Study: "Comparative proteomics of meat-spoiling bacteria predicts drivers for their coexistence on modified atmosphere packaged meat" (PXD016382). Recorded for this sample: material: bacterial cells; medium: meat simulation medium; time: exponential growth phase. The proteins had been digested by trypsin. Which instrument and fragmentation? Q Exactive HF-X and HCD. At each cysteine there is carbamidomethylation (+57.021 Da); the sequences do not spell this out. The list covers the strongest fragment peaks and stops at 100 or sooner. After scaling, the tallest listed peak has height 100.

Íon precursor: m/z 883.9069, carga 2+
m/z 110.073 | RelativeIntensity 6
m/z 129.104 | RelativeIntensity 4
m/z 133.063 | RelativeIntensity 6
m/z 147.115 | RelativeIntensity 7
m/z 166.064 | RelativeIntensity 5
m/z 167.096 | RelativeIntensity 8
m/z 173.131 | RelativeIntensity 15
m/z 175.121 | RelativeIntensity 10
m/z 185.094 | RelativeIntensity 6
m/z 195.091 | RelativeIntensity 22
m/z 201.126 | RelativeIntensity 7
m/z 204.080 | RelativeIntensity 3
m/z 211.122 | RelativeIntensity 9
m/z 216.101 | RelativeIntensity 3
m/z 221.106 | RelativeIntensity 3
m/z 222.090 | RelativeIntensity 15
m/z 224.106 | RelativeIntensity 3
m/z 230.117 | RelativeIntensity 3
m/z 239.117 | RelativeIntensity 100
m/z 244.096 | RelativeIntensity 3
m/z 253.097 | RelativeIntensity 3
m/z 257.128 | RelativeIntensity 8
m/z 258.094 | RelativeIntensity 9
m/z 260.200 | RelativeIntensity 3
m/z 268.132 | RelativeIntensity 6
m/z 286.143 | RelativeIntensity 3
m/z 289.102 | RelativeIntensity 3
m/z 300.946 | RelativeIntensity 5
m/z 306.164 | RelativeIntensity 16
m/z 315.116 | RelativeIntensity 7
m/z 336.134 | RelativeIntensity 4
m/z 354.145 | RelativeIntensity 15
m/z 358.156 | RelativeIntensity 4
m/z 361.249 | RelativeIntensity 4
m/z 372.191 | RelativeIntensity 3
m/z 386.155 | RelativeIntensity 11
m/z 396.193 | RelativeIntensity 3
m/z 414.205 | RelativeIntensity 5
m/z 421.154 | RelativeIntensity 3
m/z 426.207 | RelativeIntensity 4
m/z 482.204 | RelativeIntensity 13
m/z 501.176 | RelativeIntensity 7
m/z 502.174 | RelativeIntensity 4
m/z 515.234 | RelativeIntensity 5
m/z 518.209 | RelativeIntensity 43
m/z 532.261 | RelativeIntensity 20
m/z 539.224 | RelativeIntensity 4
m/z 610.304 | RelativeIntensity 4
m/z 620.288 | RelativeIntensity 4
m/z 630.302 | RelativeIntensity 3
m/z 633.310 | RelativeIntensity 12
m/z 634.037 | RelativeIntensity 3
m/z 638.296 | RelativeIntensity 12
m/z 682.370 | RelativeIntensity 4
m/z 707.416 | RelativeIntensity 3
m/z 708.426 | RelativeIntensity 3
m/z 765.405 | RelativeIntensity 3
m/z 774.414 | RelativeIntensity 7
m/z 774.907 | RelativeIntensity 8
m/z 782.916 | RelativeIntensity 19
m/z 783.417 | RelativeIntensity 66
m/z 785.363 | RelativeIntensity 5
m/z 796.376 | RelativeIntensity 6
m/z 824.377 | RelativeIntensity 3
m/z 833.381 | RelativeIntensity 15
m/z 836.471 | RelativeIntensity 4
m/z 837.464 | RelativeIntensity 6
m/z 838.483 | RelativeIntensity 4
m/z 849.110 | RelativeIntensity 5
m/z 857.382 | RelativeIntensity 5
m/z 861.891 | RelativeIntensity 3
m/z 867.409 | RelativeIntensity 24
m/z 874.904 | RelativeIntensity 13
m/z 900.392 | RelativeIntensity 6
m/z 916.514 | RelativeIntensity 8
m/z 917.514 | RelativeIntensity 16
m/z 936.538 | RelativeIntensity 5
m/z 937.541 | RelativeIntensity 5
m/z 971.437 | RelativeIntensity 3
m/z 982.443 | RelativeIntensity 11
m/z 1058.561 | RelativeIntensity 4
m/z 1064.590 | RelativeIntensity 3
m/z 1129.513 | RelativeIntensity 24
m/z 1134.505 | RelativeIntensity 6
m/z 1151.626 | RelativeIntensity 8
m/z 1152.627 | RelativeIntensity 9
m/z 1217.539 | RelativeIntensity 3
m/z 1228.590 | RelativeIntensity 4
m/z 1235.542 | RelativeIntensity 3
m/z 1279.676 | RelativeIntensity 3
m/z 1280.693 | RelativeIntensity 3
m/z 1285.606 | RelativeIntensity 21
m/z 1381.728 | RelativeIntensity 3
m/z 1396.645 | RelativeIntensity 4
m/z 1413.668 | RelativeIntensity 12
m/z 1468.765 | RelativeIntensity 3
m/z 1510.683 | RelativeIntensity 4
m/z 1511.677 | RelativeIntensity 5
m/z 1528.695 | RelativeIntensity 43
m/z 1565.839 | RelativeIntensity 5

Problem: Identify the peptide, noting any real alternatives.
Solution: THN(+0.98)QGVFDAYTPEMR
Estimated confidence: secure, 99%

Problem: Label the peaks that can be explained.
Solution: 175.121 (y(1)); 306.164 (y(2)); 532.261 (y(4)); 633.310 (y(5)); 796.376 (y(6)); 867.409 (y(7)); 982.443 (y(8)); 1129.513 (y(9)); 1228.590 (y(10)); 1285.606 (y(11)); 1413.668 (y(12)); 1528.695 (y(13)); 833.381 (y(14)++); 239.117 (b(2)); 354.145 (b(3)); 482.204 (b(4)); 539.224 (b(5)); 638.296 (b(6)); 785.363 (b(7)); 900.392 (b(8)); 971.437 (b(9)); 1134.505 (b(10)); 1235.542 (b(11)); 515.234 (y(4)-NH3); 1396.645 (y(12)-NH3); 1510.683 (y(13)-H2O); 1511.677 (y(13)-NH3); 824.377 (y(14)-H2O++); 221.106 (b(2)-H2O); 336.134 (b(3)-H2O); 620.288 (b(6)-H2O); 1217.539 (b(11)-H2O); 211.122 (a(2)); 610.304 (a(6)); 874.904 (precursor-H2O++); 216.101 (internal N(+0.98)Q-CO); 244.096 (internal N(+0.98)Q); 253.097 (internal HN(+0.98)); 110.073 (immonium H)

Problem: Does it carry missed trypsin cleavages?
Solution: No site was missed.

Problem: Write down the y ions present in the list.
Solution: y1, y2, y4, y5, y6, y7, y8, y9, y10, y11, y12, y13 and y14.

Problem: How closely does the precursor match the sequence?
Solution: The mass error is +14.9 ppm, as the calculated m/z is 883.8938.